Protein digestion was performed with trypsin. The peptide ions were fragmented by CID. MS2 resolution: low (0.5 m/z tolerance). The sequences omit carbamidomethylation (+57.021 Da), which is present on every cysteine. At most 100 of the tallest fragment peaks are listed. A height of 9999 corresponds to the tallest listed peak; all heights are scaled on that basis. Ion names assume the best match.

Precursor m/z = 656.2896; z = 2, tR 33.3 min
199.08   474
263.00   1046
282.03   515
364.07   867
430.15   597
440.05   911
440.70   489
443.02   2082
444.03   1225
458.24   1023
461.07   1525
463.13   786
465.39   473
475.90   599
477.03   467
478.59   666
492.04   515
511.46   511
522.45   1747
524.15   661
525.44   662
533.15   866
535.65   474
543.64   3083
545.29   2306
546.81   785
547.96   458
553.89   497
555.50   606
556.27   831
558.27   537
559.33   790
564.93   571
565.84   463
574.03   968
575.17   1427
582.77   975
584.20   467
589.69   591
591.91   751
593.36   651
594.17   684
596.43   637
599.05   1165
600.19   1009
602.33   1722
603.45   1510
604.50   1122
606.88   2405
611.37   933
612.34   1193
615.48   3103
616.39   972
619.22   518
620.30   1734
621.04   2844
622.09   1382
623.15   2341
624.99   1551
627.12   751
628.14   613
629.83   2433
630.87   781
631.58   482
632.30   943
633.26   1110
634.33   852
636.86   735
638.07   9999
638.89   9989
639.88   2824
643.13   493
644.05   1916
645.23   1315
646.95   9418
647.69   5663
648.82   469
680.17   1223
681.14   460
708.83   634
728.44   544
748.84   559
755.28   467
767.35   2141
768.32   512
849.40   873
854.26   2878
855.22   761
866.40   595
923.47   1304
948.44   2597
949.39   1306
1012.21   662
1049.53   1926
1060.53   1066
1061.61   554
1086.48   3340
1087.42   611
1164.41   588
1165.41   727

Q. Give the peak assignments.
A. {"263.00": "y2", "364.07": "y3", "458.24": "b5", "463.13": "y4", "545.29": "b6", "623.15": "y5", "632.30": "b7", "646.95": "precursor-18^2+", "680.17": "y6", "681.14": "y6 iso1", "767.35": "y7", "768.32": "y7 iso1", "849.40": "b9", "854.26": "y8", "855.22": "y8 iso1", "948.44": "b10", "949.39": "b10 iso1", "1049.53": "b11"}

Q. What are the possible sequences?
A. LVSSASSGCVTDE (99%)

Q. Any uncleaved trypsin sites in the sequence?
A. It has none.

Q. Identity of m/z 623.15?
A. m/z 623.15 corresponds to y5, i.e. the last 5 residues (CVTDE), charge 1+.